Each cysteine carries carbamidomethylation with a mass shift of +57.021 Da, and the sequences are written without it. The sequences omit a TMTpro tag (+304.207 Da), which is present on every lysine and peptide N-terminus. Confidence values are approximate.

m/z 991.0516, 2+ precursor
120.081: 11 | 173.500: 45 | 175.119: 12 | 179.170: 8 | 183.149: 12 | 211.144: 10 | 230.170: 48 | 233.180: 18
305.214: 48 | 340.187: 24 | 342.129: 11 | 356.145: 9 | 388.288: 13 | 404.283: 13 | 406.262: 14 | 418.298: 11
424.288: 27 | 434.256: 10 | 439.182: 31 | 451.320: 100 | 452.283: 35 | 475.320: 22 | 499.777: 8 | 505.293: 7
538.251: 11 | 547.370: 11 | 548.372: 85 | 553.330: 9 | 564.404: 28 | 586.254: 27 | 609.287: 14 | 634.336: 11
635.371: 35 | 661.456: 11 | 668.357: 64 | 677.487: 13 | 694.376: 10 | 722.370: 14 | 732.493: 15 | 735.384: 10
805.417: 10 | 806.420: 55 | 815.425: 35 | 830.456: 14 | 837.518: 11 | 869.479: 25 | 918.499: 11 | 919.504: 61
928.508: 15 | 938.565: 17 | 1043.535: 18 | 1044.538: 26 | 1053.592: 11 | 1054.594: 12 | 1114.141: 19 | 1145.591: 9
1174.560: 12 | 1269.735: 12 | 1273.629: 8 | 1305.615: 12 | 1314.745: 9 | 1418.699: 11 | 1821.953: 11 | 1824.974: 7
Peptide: FTDFIDTCLIK
P(correct): 99%
Modifications: only the fixed ones; Theoretical neutral mass: 1980.0887 Da; Order not shown by the fragments: none
Labelled peaks:
- y1, 451.320
- b3, 668.357
- tag ion, 305.214
- b4, 815.425
- b1, 452.283
- y2, 564.404
- a1, 424.288
- b6, 1043.535
- y5, 938.565
- b5, 928.508
- y3, 677.487
- y6 iso1, 1054.594
- y6, 1053.592
- imm(F), 120.081
- y4, 837.518
- b2, 553.330

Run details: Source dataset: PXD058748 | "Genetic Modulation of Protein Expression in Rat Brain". Species sampled: Rattus norvegicus. The proteins had been digested by trypsin. Fragmentation by HCD; spectra measured on Orbitrap Fusion.